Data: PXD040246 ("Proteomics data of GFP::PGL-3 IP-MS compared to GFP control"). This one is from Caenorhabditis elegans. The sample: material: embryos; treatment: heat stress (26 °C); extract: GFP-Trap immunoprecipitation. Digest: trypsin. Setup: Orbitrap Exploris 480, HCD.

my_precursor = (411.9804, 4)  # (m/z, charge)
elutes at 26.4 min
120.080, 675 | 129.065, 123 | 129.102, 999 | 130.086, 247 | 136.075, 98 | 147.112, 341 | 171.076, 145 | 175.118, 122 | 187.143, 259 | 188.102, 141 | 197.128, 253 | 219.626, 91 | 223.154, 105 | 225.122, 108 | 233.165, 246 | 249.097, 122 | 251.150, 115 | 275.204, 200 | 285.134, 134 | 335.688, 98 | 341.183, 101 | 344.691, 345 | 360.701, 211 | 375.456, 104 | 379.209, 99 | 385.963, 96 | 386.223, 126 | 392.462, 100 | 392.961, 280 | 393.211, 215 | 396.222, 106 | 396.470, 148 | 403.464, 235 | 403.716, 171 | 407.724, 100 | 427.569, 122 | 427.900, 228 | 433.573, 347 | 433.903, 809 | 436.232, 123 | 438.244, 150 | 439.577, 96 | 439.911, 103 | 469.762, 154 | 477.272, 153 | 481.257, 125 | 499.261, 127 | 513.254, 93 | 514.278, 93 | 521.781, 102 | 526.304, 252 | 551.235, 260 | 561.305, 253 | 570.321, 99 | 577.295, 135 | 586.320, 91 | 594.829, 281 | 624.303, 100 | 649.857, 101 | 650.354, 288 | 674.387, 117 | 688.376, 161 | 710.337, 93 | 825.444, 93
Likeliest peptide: NTIQHLIHHFEKK
Match confidence: almost certain, 99%
Modified residues: none
Mass error: +1.8 ppm
Matched intensity: 42%
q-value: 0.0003
Precursor neutral mass: 1643.892 Da
Order taken from the database: N1-T2, I7-H8, H9-E11
Peaks accounted for:
120.080, 675 = imm(F) | 129.065, 123 = ? | 129.102, 999 = y1-H2O | 130.086, 247 = y1-NH3 | 136.075, 98 = ? | 147.112, 341 = y1 | 171.076, 145 = ? | 175.118, 122 = ? | 187.143, 259 = ? | 188.102, 141 = a2 | 197.128, 253 = ? | 219.626, 91 = ? | 223.154, 105 = ? | 225.122, 108 = ? | 233.165, 246 = ? | 249.097, 122 = ? | 251.150, 115 = ? | 275.204, 200 = y2 | 285.134, 134 = ? | 335.688, 98 = y5-H2O²⁺ | 341.183, 101 = ? | 344.691, 345 = y5²⁺ | 360.701, 211 = ? | 375.456, 104 = ? | 379.209, 99 = int IQH | 385.963, 96 = ? | 386.223, 126 = ? | 392.462, 100 = ? | 392.961, 280 = ? | 393.211, 215 = ? | 396.222, 106 = ? | 396.470, 148 = ? | 403.464, 235 = ? | 403.716, 171 = ? | 407.724, 100 = precursor-NH3⁴⁺ | 427.569, 122 = ? | 427.900, 228 = ? | 433.573, 347 = ? | 433.903, 809 = ? | 436.232, 123 = ? | 438.244, 150 = ? | 439.577, 96 = y10³⁺ | 439.911, 103 = y10³⁺ isotope | 469.762, 154 = y7²⁺ | 477.272, 153 = y11³⁺ | 481.257, 125 = ? | 499.261, 127 = ? | 513.254, 93 = ? | 514.278, 93 = ? | 521.781, 102 = ? | 526.304, 252 = y8²⁺ | 551.235, 260 = int HHFE | 561.305, 253 = ? | 570.321, 99 = ? | 577.295, 135 = ? | 586.320, 91 = y9-NH3²⁺ | 594.829, 281 = y9²⁺ | 624.303, 100 = ? | 649.857, 101 = y10-H2O²⁺ | 650.354, 288 = y10-NH3²⁺ | 674.387, 117 = ? | 688.376, 161 = y5 | 710.337, 93 = ? | 825.444, 93 = ?